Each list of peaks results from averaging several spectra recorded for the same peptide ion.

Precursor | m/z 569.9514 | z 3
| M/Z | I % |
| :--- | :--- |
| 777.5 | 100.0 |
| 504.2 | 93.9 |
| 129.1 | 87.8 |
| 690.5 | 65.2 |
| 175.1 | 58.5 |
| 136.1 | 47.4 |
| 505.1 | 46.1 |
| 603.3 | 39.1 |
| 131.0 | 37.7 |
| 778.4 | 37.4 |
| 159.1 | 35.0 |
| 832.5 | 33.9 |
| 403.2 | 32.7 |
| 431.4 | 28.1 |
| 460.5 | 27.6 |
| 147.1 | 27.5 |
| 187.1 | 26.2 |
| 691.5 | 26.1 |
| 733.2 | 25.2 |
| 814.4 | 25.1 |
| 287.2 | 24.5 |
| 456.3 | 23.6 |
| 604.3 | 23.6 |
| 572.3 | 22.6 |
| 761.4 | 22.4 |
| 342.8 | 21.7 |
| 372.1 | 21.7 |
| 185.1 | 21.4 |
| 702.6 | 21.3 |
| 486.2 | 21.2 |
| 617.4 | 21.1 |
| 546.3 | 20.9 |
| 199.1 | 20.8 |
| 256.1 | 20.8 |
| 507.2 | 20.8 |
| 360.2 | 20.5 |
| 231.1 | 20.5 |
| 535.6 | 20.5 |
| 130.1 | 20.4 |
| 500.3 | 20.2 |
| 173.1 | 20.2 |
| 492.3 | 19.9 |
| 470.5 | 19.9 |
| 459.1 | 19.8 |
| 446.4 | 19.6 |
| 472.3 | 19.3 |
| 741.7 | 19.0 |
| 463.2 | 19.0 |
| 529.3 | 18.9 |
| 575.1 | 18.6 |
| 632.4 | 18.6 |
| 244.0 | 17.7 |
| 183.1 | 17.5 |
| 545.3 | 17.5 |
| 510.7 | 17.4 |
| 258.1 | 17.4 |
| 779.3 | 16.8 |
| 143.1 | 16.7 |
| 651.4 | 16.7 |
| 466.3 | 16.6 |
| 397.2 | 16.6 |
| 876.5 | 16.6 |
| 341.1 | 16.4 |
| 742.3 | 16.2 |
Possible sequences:
* SATEEVSGAVSSVTVER, probability 0.99
PTMs: none
Cleavages seen: 10 of 16
Residues whose order the peaks leave open: S1-A2, T3-V6, S7-G8, V15-E16
Peaks accounted for:
a2	131.0
b2	159.1
y1	175.1
y3	403.2
b10++	466.3
y4	504.2
y11++	546.3
y5	603.3
b6	617.4
y6	690.5
y6 isotope	691.5
b8	761.4
y7	777.5
y7 isotope	778.4
b9	832.5
y8	876.5

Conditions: The sample originates from Zea mays. Peptides were fragmented with HCD. Expect fragment mass errors of up to 0.5 m/z.